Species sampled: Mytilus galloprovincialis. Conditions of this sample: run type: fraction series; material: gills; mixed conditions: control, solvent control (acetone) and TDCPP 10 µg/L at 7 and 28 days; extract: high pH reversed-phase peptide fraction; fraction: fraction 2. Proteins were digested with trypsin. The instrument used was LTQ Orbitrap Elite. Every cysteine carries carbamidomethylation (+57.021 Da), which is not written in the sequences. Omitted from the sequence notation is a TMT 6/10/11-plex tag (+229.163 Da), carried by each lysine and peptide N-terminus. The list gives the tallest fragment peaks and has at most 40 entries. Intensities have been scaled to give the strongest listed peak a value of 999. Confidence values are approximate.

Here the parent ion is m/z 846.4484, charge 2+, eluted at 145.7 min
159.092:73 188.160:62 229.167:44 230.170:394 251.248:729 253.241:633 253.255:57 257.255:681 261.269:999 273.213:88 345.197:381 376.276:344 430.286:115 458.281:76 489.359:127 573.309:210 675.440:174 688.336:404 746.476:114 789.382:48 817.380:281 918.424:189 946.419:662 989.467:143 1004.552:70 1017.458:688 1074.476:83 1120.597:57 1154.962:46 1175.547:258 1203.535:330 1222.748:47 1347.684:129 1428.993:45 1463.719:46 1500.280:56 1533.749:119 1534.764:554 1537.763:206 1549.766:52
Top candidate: DIDDEEAWIK (confidence 99%)
Precursor error: +0.2 ppm
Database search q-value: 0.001
Protein: Spectrin alpha (MGAL_10B045158, A0A8B6D810)
Measured neutral mass: 1690.882 Da
Order not fixed by the main ion series: none
Fragment matches: 159.092: imm W, 230.170: tag ion, 345.197: b1+, 376.276: y1+, 430.286: a2+, 458.281: b2+, 489.359: y2+, 573.309: b3+, 675.440: y3+, 688.336: b4+, 746.476: y4+, 789.382: a5+, 817.380: b5+, 918.424: a6+, 946.419: b6+, 989.467: a7+, 1004.552: y6+, 1017.458: b7+, 1175.547: a8+, 1203.535: b8+